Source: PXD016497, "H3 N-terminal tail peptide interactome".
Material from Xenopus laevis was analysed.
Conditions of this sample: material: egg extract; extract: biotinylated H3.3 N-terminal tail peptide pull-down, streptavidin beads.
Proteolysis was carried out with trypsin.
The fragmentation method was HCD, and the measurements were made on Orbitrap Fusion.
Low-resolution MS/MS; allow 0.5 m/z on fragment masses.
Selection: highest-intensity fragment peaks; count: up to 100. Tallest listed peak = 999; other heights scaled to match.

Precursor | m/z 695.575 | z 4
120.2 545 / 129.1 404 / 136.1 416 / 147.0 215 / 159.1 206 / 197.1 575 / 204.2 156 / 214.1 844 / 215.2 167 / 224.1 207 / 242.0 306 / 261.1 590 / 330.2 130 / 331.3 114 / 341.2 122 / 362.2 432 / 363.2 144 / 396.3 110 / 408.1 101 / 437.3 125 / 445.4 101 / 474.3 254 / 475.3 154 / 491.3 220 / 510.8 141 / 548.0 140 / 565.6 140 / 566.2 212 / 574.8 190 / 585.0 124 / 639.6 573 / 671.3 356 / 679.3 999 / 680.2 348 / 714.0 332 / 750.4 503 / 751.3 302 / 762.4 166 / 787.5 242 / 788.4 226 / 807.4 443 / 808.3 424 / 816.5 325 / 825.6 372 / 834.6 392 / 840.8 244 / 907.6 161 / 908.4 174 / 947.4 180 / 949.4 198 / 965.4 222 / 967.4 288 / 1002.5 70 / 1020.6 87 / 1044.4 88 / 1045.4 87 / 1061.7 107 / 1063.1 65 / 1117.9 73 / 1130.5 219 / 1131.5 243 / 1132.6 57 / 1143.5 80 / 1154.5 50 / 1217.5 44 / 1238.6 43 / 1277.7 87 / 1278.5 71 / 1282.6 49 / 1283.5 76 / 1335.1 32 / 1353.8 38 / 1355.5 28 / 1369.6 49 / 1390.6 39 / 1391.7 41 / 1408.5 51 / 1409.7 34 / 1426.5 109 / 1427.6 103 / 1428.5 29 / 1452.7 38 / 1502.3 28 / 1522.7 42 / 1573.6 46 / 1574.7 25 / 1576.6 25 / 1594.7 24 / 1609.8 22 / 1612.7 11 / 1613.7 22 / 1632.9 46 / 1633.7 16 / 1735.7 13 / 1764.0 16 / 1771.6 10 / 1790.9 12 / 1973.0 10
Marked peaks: 147.0 y1 +K; 204.2 y2 +G; 261.1 y3 +G; 362.2 y4 +T; 491.3 y5 +E; 679.3 y7 +GM; 750.4 y8 +A; 807.4 y9 +G; 908.4 y10 +T; 965.4 y11 +G; 816.5 y17²⁺; 671.3 y20³⁺ +QHD; 242.0 b2 +QL; 574.8 b9²⁺; 1408.5 b11 +LF; 762.4 b12²⁺ +D; 834.6 b14²⁺ +SG; 1973.0 b17 +FGT; 129.1 y1-H2O; 947.4 y11-H2O; 1613.7 y17-H2O; 1154.5 y22-H2O²⁺; 224.1 b2-H2O; 1130.5 b9-H2O; 1131.5 b9-NH3; 1390.6 b11-H2O; 1391.7 b11-NH3; 825.6 b14-H2O²⁺; 214.1 a2; 474.3 y5-NH3 or y11-H2O²⁺; 120.2 imm. F; 159.1 imm. W; 363.2 y4 M+1; 680.2 y7 M+1; 751.3 y8 M+1; 1132.6 b9-NH3 M+1; 1409.7 b11 M+1
Candidate sequences: {"QLPDKWQHDLFDSGFGTGAGMETGGK": 0.99}
PTMs: none; Elemental formula: C122H179N33O40S; Calculated mass: 2778.2708 Da; Backbone bonds with an ion: 16 of 25; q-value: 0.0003; Neutral mass: 2778.271 Da; Residues whose order the peaks leave open: Q1-L2, P3-W6, Q7-D9, L10-F11, S13-G14, G20-M21